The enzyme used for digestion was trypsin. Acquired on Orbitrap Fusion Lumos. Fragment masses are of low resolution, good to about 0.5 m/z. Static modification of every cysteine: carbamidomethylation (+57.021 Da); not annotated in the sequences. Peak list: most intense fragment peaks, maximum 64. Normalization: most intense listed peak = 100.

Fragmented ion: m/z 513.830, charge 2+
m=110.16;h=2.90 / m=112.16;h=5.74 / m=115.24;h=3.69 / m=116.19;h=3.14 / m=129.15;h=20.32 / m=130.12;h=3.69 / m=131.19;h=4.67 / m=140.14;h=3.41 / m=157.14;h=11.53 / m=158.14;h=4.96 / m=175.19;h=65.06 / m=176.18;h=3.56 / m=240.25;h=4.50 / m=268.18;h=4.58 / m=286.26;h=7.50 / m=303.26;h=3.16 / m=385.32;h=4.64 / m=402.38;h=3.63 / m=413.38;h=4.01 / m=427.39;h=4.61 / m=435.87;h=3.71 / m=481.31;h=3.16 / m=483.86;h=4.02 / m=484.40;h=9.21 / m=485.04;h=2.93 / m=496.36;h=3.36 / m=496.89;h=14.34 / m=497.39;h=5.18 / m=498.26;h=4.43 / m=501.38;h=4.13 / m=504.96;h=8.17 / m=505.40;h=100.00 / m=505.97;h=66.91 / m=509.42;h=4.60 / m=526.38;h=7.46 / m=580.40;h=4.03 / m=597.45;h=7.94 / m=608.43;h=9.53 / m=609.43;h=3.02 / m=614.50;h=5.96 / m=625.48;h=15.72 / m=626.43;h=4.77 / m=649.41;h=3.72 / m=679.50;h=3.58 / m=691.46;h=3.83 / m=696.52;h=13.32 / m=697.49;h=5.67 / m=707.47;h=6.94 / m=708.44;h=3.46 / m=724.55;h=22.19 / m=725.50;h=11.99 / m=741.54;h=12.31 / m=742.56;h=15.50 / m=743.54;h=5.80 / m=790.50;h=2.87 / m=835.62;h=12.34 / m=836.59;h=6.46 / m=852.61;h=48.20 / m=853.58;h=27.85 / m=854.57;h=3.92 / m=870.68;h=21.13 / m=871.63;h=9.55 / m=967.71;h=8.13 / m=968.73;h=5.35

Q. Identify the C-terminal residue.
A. Residue: arginine (R).

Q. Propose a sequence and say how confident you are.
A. RQQLVVKR (firm)

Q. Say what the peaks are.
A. 175.19 -> y1 +R; 303.26 -> y2 +K; 402.38 -> y3 +V; 501.38 -> y4 +V; 614.50 -> y5 +L; 742.56 -> y6 +Q; 870.68 -> y7 +Q; 435.87 -> y7(2+); 413.38 -> b3 +RQQ; 526.38 -> b4 +L; 625.48 -> b5 +V; 724.55 -> b6 +V; 852.61 -> b7 +K; 157.14 -> y1-H2O; 286.26 -> y2-NH3; 484.40 -> y4-NH3; 268.18 -> b2-NH3; 509.42 -> b4-NH3; 608.43 -> b5-NH3; 707.47 -> b6-NH3; 835.62 -> b7-NH3; 129.15 -> a1; 696.52 -> a6; 504.96 -> prec-H2O(2+); 609.43 -> b5-NH3+i; 626.43 -> b5+i; 708.44 -> b6-NH3+i; 743.54 -> y6+i; 836.59 -> b7-NH3+i; 871.63 -> y7+i

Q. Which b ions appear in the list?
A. b3, b4, b5, b6 and b7.

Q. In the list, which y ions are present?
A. y1, y2, y3, y4, y5, y6 and y7.